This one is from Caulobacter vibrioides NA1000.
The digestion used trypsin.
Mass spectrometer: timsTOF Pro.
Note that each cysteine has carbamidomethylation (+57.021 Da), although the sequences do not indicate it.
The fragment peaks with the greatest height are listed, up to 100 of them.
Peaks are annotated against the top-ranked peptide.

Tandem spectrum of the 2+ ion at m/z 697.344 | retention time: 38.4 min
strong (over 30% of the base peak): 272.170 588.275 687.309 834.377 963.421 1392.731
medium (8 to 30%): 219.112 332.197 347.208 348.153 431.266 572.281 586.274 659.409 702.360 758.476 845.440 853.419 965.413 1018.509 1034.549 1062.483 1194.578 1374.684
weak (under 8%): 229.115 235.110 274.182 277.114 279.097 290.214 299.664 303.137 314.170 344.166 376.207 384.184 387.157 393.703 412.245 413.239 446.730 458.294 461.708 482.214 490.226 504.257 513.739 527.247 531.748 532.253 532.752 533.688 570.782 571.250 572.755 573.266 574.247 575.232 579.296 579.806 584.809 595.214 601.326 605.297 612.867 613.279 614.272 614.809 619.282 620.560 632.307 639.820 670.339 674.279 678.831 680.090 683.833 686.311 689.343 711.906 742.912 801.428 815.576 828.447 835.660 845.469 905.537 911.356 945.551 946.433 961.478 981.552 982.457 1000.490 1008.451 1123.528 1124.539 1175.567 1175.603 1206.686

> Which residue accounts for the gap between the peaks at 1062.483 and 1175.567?
That is a gap of 113.084, so it matches leucine or isoleucine (L/I) (residue mass 113.084).

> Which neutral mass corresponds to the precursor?
First m/z − 1.00728, then × 2: 1392.673 Da.

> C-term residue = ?
Arginine, R.

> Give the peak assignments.
272.170 y2 +PR, 572.281 y5 +GQD, 687.309 y6 +D, 834.377 y7 +F, 963.421 y8 +E, 482.214 y8++, 1062.483 y9 +V, 531.748 y9++, 1175.567 y10 +L, 219.112 b2 +FA, 332.197 b3 +L, 431.266 b4 +V, 614.809 y11-H2O++, 413.239 int. ALVE, 532.253 y9++ M+1, 532.752 y9++ M+2

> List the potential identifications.
FALVEFDGQDPR, probability 0.99